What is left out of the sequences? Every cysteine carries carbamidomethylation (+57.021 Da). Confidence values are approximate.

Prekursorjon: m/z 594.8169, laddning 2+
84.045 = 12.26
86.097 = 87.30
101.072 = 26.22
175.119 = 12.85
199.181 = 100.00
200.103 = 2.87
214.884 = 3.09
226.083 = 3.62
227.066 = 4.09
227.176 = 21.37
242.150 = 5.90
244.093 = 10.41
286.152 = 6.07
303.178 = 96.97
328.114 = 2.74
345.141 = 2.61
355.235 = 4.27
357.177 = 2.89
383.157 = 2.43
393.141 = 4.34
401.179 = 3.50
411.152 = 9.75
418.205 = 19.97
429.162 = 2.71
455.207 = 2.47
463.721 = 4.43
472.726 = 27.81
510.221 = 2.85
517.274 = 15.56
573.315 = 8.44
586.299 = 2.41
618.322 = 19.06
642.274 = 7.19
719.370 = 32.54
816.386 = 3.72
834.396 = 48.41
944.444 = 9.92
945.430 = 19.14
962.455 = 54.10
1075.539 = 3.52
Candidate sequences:
  LIQDTTVDQR: very high, 99%
PTMs: none; Elemental formula: C49H85N15O19; Monoisotopic mass: 1187.6146 Da; Intensity explained: 91%; Backbone bonds with an ion: 9 of 9; Protein: Lipoprotein (NITINOP_0744, A0A0S4KMX2); Residues the ladder does not order: none
Fragment matches:
- 84.045: immonium Q-NH3
- 86.097: immonium L/I
- 101.072: immonium Q
- 175.119: y1
- 199.181: a2
- 227.176: b2
- 242.150: internal-IQ
- 244.093: internal-QD
- 286.152: y2-NH3
- 303.178: y2
- 345.141: internal-QDT
- 355.235: b3
- 357.177: internal-IQD
- 401.179: y3-NH3
- 418.205: y3
- 472.726: y8-H2O 2+
- 517.274: y4
- 586.299: parent-NH3 2+
- 618.322: y5
- 719.370: y6
- 816.386: y7-H2O
- 834.396: y7
- 944.444: y8-H2O
- 945.430: y8-NH3
- 962.455: y8
- 1075.539: y9

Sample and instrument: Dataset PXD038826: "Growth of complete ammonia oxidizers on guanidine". The origin of the sample is Candidatus Nitrospira inopinata. Protein cleavage by trypsin. For these measurements the instrument was Q Exactive HF and fragmentation was done by HCD.